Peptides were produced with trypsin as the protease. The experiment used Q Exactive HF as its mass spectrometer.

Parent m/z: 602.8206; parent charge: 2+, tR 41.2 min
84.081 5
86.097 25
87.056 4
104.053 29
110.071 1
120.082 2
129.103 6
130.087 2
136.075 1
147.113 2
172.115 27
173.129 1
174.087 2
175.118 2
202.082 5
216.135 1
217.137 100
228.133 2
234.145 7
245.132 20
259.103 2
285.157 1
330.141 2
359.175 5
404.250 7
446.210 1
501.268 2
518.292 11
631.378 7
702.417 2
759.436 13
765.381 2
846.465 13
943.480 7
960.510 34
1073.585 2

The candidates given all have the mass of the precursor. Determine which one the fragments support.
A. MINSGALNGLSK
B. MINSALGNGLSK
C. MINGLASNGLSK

A, that is, MINSGALNGLSK. A count of matched b and y ions gives 13 for A, 11 for B and 9 for C.

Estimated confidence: very strong, 99%
Annotation:
  147.113 y1
  234.145 y2
  404.250 y4
  518.292 y5
  631.378 y6
  702.417 y7
  759.436 y8
  846.465 y9
  960.510 y10
  1073.585 y11
  245.132 b2
  359.175 b3
  446.210 b4
  129.103 y1-H2O
  130.087 y1-NH3
  216.135 y2-H2O
  501.268 y5-NH3
  943.480 y10-NH3
  217.137 a2
  174.087 int NS-CO
  202.082 int NS
  228.133 int IN
  259.103 int NSG
  285.157 int LNG
  330.141 int NSGA
  84.081 imm K-NH3
  86.097 imm L/I
  87.056 imm N
  104.053 imm M